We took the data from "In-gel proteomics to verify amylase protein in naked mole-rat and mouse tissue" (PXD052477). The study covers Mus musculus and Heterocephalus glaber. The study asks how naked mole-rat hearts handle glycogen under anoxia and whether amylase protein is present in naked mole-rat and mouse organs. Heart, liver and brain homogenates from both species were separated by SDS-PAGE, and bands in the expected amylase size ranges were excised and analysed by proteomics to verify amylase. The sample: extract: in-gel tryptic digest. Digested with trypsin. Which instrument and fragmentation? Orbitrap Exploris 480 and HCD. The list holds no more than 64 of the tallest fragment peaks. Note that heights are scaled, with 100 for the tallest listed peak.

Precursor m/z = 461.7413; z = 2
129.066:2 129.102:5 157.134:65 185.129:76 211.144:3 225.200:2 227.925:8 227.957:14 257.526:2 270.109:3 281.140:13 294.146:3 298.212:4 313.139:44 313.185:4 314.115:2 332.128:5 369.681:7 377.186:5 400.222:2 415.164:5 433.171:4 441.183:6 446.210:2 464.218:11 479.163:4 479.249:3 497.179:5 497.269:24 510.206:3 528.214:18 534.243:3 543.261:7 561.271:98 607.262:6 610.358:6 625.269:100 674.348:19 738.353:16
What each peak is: 294.146 is y2 +M[Oxidation]K | 441.183 is y3 +M[Oxidation] | 528.214 is y4 +S | 625.269 is y5 +P | 313.139 is y5 2+ | 738.353 is y6 +L | 369.681 is y6 2+ | 185.129 is b2 +AL | 298.212 is b3 +L | 129.102 is y1-H2O | 377.186 is y3-CH4SO | 464.218 is y4-CH4SO | 510.206 is y4-H2O | 561.271 is y5-CH4SO | 607.262 is y5-H2O | 281.140 is y5-CH4SO 2+ | 157.134 is a2 | 211.144 is int. LP | 314.115 is int. PSM[Oxidation]-H2O | 332.128 is int. PSM[Oxidation] | 479.163 is int. PSM[Oxidation]M[Oxidation]
Candidate sequences:
#1 ALLPSM[Oxidation]M[Oxidation]K 99%
Mods: oxidation on M6 and oxidation on M7
Calculated monoisotopic mass: 921.4664 Da
Precursor mass error: +1.8 ppm
Cleavages seen: 5 of 7
Measured neutral mass: 921.468 Da